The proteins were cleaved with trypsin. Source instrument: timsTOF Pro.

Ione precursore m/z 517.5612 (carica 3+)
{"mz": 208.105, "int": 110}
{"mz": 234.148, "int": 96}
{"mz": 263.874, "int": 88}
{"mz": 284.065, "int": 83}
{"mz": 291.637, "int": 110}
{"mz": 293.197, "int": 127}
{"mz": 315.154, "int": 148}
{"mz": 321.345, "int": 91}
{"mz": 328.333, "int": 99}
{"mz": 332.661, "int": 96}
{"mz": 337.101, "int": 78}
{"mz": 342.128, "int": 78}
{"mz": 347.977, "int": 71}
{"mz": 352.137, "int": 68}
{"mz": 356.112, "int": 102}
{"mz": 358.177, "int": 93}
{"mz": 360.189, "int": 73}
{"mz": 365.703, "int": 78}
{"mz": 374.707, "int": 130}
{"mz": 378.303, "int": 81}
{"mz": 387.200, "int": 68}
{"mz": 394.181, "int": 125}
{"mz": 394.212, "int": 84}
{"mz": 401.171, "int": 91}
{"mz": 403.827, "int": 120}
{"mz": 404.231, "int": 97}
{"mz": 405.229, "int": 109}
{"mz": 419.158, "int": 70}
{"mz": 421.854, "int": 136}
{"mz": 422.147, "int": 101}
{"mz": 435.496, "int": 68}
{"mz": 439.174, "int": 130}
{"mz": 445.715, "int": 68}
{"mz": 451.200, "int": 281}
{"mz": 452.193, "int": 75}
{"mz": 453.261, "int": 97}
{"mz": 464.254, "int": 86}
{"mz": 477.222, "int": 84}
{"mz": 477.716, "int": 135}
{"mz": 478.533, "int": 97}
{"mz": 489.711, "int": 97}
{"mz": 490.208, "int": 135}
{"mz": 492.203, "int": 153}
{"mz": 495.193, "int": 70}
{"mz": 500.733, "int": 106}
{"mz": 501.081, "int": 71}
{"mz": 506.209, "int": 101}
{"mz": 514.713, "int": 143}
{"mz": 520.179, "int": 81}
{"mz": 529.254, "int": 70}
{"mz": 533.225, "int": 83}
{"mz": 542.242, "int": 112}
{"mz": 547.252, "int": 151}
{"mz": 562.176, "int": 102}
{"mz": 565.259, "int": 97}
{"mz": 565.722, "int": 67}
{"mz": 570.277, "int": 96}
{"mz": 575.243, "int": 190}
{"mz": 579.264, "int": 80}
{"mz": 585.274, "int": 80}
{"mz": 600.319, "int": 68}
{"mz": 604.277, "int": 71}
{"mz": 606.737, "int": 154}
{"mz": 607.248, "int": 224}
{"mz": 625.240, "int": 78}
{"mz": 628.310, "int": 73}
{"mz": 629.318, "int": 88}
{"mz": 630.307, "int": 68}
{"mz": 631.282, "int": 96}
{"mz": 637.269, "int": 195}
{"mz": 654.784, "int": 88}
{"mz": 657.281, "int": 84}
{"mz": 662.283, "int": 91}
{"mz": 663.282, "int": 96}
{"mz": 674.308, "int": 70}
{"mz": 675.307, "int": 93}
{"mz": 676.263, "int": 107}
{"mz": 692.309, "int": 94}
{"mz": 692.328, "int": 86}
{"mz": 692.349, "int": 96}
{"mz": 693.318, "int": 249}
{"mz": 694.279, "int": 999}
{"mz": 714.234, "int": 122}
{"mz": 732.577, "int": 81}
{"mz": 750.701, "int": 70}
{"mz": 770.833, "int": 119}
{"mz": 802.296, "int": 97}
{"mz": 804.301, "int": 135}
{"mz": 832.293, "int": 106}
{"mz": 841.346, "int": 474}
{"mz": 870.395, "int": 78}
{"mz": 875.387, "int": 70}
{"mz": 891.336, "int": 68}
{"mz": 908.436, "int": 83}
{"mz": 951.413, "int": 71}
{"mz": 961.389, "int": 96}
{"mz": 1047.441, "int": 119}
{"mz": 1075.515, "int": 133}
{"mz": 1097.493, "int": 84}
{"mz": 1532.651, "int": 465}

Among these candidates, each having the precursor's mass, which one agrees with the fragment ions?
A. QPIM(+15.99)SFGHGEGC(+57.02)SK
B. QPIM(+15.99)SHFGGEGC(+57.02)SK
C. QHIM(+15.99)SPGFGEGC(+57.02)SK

QPIM(+15.99)SHFGGEGC(+57.02)SK, choice B. b and y ions matched: 9 for A, 11 for B and 6 for C.

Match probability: 0.99
Interpreted peaks:
m/z 234.148: y2
m/z 394.181: y3
m/z 451.200: y4
m/z 637.269: y6
m/z 694.279: y7
m/z 841.346: y8
m/z 489.711: y9 2+
m/z 533.225: y10 2+
m/z 606.737: y11 2+
m/z 663.282: y12 2+
m/z 579.264: b11 2+
m/z 676.263: y7-H2O
m/z 961.389: y9-NH3
m/z 1047.441: y10-H2O
m/z 654.784: y12-NH3 2+
m/z 208.105: b2-H2O
m/z 692.328: b6-H2O
m/z 477.222: b9-H2O 2+
m/z 477.716: b9-NH3 2+
m/z 542.242: b10-NH3 2+